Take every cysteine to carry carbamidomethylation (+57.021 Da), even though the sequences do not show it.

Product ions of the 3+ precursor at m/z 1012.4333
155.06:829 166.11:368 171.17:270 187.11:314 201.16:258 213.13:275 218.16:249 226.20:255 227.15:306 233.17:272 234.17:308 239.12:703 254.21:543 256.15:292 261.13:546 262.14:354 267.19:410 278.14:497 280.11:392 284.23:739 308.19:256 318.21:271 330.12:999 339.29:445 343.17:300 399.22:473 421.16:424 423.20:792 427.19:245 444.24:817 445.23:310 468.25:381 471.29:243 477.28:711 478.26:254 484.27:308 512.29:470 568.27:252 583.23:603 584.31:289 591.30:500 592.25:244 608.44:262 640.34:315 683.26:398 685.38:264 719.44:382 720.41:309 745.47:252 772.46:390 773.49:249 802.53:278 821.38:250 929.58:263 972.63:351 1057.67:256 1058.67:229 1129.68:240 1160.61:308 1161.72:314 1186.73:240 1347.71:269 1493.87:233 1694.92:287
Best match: (carb)-GCCFDSSIPGVPWCFKPLQEAECTF [tentative, 40%]
Identified fragments:
y1	166.11
a2	233.17
b2	261.13
y2	267.19
b3	421.16
y3	427.19
b4	568.27
b5	683.26
y11^2	685.38

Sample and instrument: Digested with trypsin. Fragment ions were generated by HCD. Low-resolution MS/MS; allow 0.5 m/z on fragment masses.